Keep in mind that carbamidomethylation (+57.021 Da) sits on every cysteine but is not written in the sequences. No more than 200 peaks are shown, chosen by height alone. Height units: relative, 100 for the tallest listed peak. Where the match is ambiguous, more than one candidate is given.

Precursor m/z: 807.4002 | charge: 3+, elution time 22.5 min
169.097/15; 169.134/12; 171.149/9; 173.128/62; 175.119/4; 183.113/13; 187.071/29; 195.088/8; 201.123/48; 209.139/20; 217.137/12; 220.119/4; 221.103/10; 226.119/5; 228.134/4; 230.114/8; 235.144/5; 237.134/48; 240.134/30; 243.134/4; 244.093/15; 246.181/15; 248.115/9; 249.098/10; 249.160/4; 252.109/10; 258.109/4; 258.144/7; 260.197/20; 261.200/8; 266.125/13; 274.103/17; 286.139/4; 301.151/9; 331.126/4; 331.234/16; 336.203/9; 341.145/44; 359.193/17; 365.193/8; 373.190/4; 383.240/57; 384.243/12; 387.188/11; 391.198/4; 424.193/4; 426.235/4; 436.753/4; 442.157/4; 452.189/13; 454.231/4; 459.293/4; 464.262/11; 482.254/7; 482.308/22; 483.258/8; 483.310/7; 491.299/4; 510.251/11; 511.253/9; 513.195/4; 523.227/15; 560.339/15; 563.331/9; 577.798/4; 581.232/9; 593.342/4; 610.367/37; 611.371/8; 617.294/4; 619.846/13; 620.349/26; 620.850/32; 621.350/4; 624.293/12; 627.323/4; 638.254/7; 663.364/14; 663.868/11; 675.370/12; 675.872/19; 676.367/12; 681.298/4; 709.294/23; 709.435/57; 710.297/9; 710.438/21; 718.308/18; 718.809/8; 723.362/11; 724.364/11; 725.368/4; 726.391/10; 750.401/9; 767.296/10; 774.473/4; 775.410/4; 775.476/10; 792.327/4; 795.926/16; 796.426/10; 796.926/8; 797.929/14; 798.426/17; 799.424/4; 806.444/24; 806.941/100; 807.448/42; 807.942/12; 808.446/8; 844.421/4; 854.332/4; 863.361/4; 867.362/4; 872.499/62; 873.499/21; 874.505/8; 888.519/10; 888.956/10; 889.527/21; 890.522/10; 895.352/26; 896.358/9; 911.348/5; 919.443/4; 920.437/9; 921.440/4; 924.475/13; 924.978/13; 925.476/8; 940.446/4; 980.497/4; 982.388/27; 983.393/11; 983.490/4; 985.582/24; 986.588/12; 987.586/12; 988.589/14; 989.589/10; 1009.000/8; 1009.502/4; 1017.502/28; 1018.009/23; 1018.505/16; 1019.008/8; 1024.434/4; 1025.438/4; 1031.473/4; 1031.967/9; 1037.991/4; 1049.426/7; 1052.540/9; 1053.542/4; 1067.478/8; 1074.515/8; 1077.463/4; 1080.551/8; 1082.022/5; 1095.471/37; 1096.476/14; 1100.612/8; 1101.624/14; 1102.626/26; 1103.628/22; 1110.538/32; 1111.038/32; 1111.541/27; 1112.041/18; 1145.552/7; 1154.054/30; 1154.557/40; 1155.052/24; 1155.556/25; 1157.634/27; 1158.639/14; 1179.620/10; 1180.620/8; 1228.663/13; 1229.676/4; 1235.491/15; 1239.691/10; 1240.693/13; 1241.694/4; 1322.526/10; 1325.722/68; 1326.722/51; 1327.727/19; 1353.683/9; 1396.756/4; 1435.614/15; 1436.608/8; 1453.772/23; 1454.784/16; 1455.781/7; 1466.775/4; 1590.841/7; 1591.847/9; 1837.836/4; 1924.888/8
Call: LSGEGEAGEHGAPAGDLYVQVHVK [0.99]
Formula: C105H162N30O36; Share of listed intensity explained: 58%; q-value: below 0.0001; Protein match: Chaperone protein DnaJ (dnaJ, B6EKA0); Taxon: Aliivibrio salmonicida; Measured neutral mass: 2419.179 Da; Stretches of unproven order: G5-E6, G8-E9, V23-K24
Matched peaks: y12 at 1325.722, y7 at 872.499, a2 at 173.128, y6 at 709.435, y3 at 383.240, y12 iso1 at 1326.722, int. VH at 237.134, b2 at 201.123, int. PAGD at 341.145, y23++ iso1 at 1154.557, y5 at 610.367, b12 at 1095.471, y22++ iso1 at 1111.038, y22++ at 1110.538, b3-H2O at 240.134, y23++ at 1154.054, int. GE at 187.071, y20++ at 1017.502, y22++ iso2 at 1111.541, y10 at 1157.634, y23++ iso3 at 1155.556, y23++ iso2 at 1155.052, y8 at 985.582, y14 at 1453.772, y20++ iso1 at 1018.009, y4 at 482.308, y6 iso1 at 710.438, y7 iso1 at 873.499, int. VH-CO at 209.139, y12 iso2 at 1327.727, y22++ iso3 at 1112.041, b16++ at 718.308, a4 at 359.193, int. SGE at 274.103, y15++ at 795.926, y20++ iso2 at 1018.505, y14 iso1 at 1454.784, b16 at 1435.614, y2 at 246.181, int. GEG at 244.093, int. AP at 169.097, y12++ at 663.364, b12 iso1 at 1096.476, y10 iso1 at 1158.639, b2-H2O at 183.113, y11 at 1228.663, y18++ at 924.475, y18++ iso1 at 924.978, int. HGA at 266.125, y3 iso1 at 384.243, y8 iso1 at 986.588, int. VQVH at 464.262, y12++ iso1 at 663.868, b4 at 387.188, y15++ iso1 at 796.426, y17++ at 888.956, int. VHV at 336.203, y15 iso1 at 1591.847, y5 iso1 at 611.371, y15++ iso2 at 796.926, y7 iso2 at 874.505, a12 at 1067.478, y20++ iso3 at 1019.008, int. HG at 195.088, y9 at 1100.612, y18++ iso2 at 925.476, b16++ iso1 at 718.809, b16 iso1 at 1436.608, int. QVH at 365.193, y20-NH3++ at 1009.000, y15 at 1590.841, y14 iso2 at 1455.781, b3 at 258.144, y4 iso1 at 483.310, int. GAP at 226.119, y21++ at 1082.022, int. VQ at 228.134, int. SGEG at 331.126, int. YVQ at 391.198, y20-NH3++ iso1 at 1009.502, b12-H2O at 1077.463, b11 iso1 at 1025.438, y11 iso1 at 1229.676, y13 at 1396.756, b11 at 1024.434, y5-NH3 at 593.342, int. PAGDL at 454.231, int. PAGDLY at 617.294, int. GEA at 258.109, int. GDL at 286.139, y7++ at 436.753
Probable co-eluting peptide: LMQHNVNTITQALK, 2+, precursor 805.94. Ions: y2 at 260.197, y3 at 331.234, b3 at 373.190, y4 at 459.293, b4 at 510.251, y5 at 560.339, b5 at 624.293, b6 at 723.362, y7 at 774.473, y8 at 888.519, y9 at 987.586, y10 at 1101.624

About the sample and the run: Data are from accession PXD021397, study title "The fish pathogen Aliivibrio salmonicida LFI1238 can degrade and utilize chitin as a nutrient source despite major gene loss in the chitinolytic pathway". The sample is from Aliivibrio salmonicida LFI1238. Sample details: strain: LFI1238; medium: minimal medium with 1% beta-chitin as sole carbon source; time: mid-exponential phase. Protease: trypsin. Instrument = Q Exactive; fragmentation = HCD.